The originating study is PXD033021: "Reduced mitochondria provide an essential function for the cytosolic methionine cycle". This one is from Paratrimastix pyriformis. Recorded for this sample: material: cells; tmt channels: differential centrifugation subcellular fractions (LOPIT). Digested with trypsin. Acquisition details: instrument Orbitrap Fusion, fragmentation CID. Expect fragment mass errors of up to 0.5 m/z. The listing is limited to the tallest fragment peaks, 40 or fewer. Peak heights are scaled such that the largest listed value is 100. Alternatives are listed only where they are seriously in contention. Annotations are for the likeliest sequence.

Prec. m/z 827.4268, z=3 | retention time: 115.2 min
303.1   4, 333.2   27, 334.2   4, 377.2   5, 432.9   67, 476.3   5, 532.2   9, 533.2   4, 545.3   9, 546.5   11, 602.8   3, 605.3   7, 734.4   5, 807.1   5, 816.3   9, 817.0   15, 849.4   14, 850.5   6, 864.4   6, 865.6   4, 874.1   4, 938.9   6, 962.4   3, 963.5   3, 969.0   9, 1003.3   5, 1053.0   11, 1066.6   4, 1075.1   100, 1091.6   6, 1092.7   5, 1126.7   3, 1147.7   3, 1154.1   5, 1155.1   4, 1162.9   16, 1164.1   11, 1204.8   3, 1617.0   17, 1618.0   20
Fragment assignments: y3 = 333.2, b1 = 377.2, y7^2 = 432.9, b2 = 476.3, y5 = 545.3, b7^2 or y9^2 = 546.5, b8^2 = 602.8, b3 = 605.3, b4 = 734.4, y14^2 = 816.3, b5 = 849.4, b5 13C = 850.5, y7 = 864.4, y15^2 = 874.1, y8-NH3 = 962.4, b6 = 963.5, b14^2 = 969.0, y17^2 = 1003.3, b7 = 1091.6, b18^2 = 1154.1, b8 = 1204.8, b12 = 1617.0, b12 13C = 1618.0
Proposed sequence: [TMT6plex]-FVEEDNQILALDYRPDGTR
Assignment confidence: almost certain, 99%
Chemical formula: C106[13C]4H171N28[15N]O36 | Monoisotopic mass: 2479.2546 Da | Mass error: +1.6 ppm | Cleavages seen: 12 of 18 | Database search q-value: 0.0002 | Protein: Autophagy-related protein 9 (PAPYR_8869, A0ABQ8U9Q2) | Organism: Paratrimastix pyriformis